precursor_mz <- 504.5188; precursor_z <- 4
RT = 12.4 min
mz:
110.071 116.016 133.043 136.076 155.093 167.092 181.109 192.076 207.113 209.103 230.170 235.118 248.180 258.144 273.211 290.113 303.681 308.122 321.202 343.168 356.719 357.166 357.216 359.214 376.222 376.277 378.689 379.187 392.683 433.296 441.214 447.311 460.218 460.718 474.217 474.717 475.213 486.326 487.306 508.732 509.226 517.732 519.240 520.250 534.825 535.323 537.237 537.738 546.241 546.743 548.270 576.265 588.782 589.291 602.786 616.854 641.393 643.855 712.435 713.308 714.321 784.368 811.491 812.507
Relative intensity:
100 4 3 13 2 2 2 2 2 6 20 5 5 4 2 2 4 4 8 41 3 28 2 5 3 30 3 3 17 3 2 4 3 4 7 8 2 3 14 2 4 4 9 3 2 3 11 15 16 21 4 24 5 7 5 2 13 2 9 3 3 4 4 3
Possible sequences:
1) [+229.1629]-EC[+57.0215]GHAYSGIVAHQK[+229.1629] (0.99)
Modified residues: a TMT 6/10/11-plex tag on the N-terminus, carbamidomethylation on C2 and a TMT 6/10/11-plex tag on K14
Molecular formula: C82[13C]8H141N23[15N]2O25S
Error: +0.0 ppm
Backbone bonds with an ion: 12 of 13
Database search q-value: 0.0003
Taxon: Homo sapiens
Neutral mass: 2014.046 Da
Residues the ladder does not order: H12-Q13
Assignments:
- 376.277: y1
- 641.393: y3
- 321.202: y3++
- 712.435: y4
- 356.719: y4++
- 811.491: y5
- 534.825: y8++
- 359.214: b1
- 519.240: b2
- 576.265: b3
- 357.166: b4++
- 784.368: b5
- 392.683: b5++
- 474.217: b6++
- 517.732: b7++
- 546.241: b8++
- 602.786: b9++
- 486.326: y2-H2O
- 487.306: y2-NH3
- 508.732: b7-H2O++
- 537.237: b8-H2O++
- 548.270: a3
- 181.109: int HA-CO
- 209.103: int HA
- 258.144: int SGI
- 290.113: int YSG-H2O
- 308.122: int YSG
- 357.216: int SGIV
- 110.071: Imm-H
- 133.043: Imm-C(cam)
- 136.076: Imm-Y
- 230.170: cleaved tag
- 474.717: b6++ iso1
- 546.743: b8++ iso1

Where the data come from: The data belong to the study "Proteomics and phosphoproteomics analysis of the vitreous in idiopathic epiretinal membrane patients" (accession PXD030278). Sample source (organism): Homo sapiens. Experimental condition: material: vitreous humor. Peptides were generated by digestion with trypsin. Fragmentation: HCD; instrument: Orbitrap Exploris 480.